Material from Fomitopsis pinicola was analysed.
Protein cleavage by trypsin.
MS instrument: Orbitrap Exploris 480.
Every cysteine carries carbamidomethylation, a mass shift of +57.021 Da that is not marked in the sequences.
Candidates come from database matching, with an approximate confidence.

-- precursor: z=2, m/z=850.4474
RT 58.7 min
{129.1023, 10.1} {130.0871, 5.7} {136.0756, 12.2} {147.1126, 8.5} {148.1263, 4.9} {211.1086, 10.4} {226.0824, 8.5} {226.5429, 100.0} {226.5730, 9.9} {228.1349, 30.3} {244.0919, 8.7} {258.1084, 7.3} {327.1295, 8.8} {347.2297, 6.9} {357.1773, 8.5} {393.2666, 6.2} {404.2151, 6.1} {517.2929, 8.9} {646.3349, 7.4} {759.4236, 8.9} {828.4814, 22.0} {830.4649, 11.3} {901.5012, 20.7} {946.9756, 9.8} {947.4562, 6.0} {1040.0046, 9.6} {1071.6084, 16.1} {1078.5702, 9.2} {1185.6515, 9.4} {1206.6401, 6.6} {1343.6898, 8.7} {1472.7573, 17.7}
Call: VQESANGLAALELQEK
Match confidence: 99%
Modifications: none
Elemental formula: C72H122N20O27
Theoretical neutral mass: 1698.8788 Da
Mass error: +0.8 ppm
Explained intensity: 44%
Cleavages seen: 11 of 15
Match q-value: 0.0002
Peak labels: y1-H2O (129.1023) | y1-NH3 (130.0871) | y1 (147.1126) | b2-NH3 (211.1086) | b2 (228.1349) | internal QE (258.1084) | b3 (357.1773) | y3 (404.2151) | y4 (517.2929) | y5 (646.3349) | y6 (759.4236) | y7 (830.4649) | y8 (901.5012) | y10 (1071.6084) | y11 (1185.6515) | y14 (1472.7573)
Probably mixed in: ENTEGEYSGLEHQSYPGVVESLK [z=3] - b2 (244.0919) | y3 (347.2297) | y8 (828.4814) | y11 (1206.6401) | y12 (1343.6898)